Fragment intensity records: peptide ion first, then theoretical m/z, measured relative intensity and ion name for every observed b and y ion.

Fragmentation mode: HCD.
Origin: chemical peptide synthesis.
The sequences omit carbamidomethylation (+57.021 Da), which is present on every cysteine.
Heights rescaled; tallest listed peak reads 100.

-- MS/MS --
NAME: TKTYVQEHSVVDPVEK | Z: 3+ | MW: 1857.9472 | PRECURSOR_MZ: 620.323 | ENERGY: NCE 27
#m/z;rel_int;ion
147.11;8;y1
230.15;31;b2
276.16;8;y2
331.20;6;b3
472.28;49;y4
494.25;5;b8++
505.27;4;y9++
537.76;3;b9++
569.79;2;y10++
587.30;9;b10++
587.30;9;y5
593.33;1;b5
633.82;4;y11++
636.83;2;b11++
683.35;12;y12++
686.37;4;y6
694.35;22;b12++
721.39;1;b6
742.87;4;b13++
764.89;22;y13++
785.44;5;y7
792.41;3;b14++
815.41;100;y14++
850.43;2;b7
856.93;2;b15++
872.47;13;y8
879.46;1;y15++
987.49;1;b8
1009.53;5;y9
1138.57;2;y10
1266.63;2;y11
1387.69;2;b12
1484.74;1;b13

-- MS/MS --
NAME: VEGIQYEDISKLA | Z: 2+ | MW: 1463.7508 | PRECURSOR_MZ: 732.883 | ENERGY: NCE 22
#m/z;rel_int;ion
203.14;33;y2
229.12;43;b2
286.14;26;b3
331.23;17;y3
399.22;32;b4
418.27;30;y4
527.28;24;b5
531.35;9;y5
533.77;4;y9++
590.32;1;y10++
618.83;7;y11++
631.82;45;b11++
646.38;15;y6
683.35;11;y12++
688.36;100;b12++
690.35;13;b6
775.42;18;y7
819.39;14;b7
934.42;10;b8
938.48;39;y8
1047.50;28;b9
1066.54;50;y9
1134.53;23;b10
1179.63;4;y10
1236.65;43;y11
1262.63;30;b11
1365.69;2;y12

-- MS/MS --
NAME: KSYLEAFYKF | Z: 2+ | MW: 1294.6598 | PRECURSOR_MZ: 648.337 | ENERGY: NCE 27
#m/z;rel_int;ion
166.09;29;y1
216.13;3;b2
294.18;30;y2
379.20;6;b3
457.24;12;y3
492.28;8;b4
565.80;13;b9++
604.31;9;y4
621.32;10;b5
675.35;11;y5
692.36;12;b6
804.39;17;y6
839.43;45;b7
917.48;13;y7
1002.49;100;b8
1080.54;20;y8
1130.59;12;b9
1167.57;44;y9

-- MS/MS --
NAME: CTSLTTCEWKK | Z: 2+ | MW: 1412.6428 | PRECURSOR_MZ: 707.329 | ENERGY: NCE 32
#m/z;rel_int;ion
147.11;22;y1
262.09;69;b2
275.21;21;y2
349.12;33;b3
461.29;28;y3
462.20;13;b4
476.73;6;y7++
533.27;4;y8++
563.25;6;b5
576.79;11;y9++
590.33;9;y4
627.31;8;y10++
664.30;3;b6
750.36;23;y5
851.41;49;y6
952.46;100;y7
1065.54;37;y8
1152.57;96;y9
1253.62;12;y10

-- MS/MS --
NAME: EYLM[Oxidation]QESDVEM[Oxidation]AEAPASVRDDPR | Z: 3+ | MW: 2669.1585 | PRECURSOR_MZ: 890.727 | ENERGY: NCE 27
#m/z;rel_int;ion
175.12;2;y1
272.17;100;y2
293.11;8;b2
406.20;4;b3
506.76;3;y9++
542.28;2;y10++
553.23;2;b4
642.32;1;y12++
681.29;2;b5
780.36;3;y14++
810.33;2;b6
829.89;3;y15++
887.41;1;y16++
930.92;9;y17++
995.44;8;y18++
1059.47;6;y19++
1132.99;2;y20++